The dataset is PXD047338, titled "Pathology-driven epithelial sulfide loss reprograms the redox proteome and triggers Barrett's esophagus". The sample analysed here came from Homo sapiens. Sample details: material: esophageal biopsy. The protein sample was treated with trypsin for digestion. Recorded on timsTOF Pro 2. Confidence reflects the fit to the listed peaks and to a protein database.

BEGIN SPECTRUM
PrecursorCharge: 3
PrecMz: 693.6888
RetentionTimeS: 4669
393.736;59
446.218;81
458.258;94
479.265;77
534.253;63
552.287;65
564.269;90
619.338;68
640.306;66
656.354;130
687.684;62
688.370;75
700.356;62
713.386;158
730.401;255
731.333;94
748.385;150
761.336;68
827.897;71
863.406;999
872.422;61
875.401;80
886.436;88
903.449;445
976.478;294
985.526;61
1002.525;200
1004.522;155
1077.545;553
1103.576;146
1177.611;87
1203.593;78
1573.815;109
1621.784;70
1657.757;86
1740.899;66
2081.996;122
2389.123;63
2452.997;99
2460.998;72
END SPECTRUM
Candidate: KLTDPTGW(+3.99)VTIDENTGSIK (fairly high, 90%)
Mods: oxidation to kynurenine on W8; Elemental formula: C90H147N23O33; Calculated mass: 2078.0532 Da; Backbone bonds with an ion: 9 of 18; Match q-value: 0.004; Protein: Desmocollin-2 (DSC2, Q02487); Position in protein: 510-528; Measured neutral mass: 2078.045 Da; Stretches of unproven order: K1-D4, P5-T6, N14-K19
Peaks accounted for: 619.338 y6; 748.385 y7 +E; 863.406 y8 +D; 976.478 y9 +I; 1077.545 y10 +T; 1621.784 y15; 458.258 b4; 656.354 b6 +PT; 713.386 b7 +G; 903.449 b8 +W(+3.99); 1002.525 b9 +V; 1103.576 b10 +T; 552.287 b10++; 886.436 b8-NH3; 687.684 parent-H2O+++